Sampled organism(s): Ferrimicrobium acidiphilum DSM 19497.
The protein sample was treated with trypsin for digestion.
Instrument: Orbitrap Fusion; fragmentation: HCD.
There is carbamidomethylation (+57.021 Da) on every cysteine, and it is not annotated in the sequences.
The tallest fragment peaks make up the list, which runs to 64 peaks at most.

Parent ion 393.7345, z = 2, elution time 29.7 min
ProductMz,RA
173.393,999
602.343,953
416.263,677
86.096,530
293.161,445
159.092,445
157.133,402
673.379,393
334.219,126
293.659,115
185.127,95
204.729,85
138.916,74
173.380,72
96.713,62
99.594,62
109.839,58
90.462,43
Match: LAWGLAR - 95%
Modified residues: none
Formula: C37H59N11O8
Calculated mass: 785.4548 Da
Error: -0.5 ppm
Explained intensity: 70%
Bonds covered: 3 of 6
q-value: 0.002
Protein: Gamma-glutamylputrescine oxidoreductase (puuB2, A0A0D8FXG9)
Protein's organism: Ferrimicrobium acidiphilum
Measured neutral mass: 785.454 Da
Order not shown by the fragments: G4-R7
Fragment matches: 86.096: immonium L/I, 157.133: a2, 159.092: immonium W, 185.127: b2, 293.161: y5-17^2+, 416.263: y4, 602.343: y5, 673.379: y6